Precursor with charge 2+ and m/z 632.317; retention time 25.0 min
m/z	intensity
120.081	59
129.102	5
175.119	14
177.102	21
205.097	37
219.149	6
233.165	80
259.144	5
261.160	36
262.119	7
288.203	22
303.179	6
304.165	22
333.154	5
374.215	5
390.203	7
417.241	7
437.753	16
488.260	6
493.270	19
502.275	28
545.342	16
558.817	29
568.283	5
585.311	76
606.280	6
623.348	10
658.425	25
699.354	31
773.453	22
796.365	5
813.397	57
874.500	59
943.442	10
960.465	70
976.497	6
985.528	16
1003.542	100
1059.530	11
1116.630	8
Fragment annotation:
* 175.119 = y1 +R
* 303.179 = y2 +Q
* 374.215 = y3 +A
* 488.260 = y4 +N
* 585.311 = y5 +P
* 699.354 = y6 +N
* 813.397 = y7 +N
* 960.465 = y8 +F
* 1059.530 = y9 +V
* 205.097 = b2 +GF
* 304.165 = b3 +V
* 568.283 = y5-NH3
* 796.365 = y7-NH3
* 943.442 = b9-H2O
* 177.102 = a2
* 262.119 = FN internal
* 120.081 = imm(F)
Peptide: GFVFNNPNAQR [almost certain]
Modifications: none
Molecular formula: C56H82N18O16
Calculated mass: 1262.6156 Da
Matched intensity: 45%
Backbone bonds with an ion: 9 of 10
Organism: Cellulophaga lytica
Probable co-eluting peptide: FLETDIKEIR, charge 2, m/z 632.35; its peaks: b2 261.160, y2 288.203, b3 390.203, y4 545.342, b5 606.280, y5 658.425, y6 773.453, y7 874.500, b8 976.497, y8 1003.542, y9 1116.630

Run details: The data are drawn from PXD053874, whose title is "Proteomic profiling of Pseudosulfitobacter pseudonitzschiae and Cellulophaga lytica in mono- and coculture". Species listed for the study: Cellulophaga lytica and Pseudosulfitobacter pseudonitzschiae. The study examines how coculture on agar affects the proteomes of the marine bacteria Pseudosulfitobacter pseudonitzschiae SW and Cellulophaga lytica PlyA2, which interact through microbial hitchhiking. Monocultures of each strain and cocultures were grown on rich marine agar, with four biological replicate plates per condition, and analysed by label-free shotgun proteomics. Conditions of this sample: material: cells from agar colonies; medium: RMAR agar (1.2% agar). The proteins had been digested by trypsin. Instrument: Orbitrap Exploris 480 (fragmentation by HCD).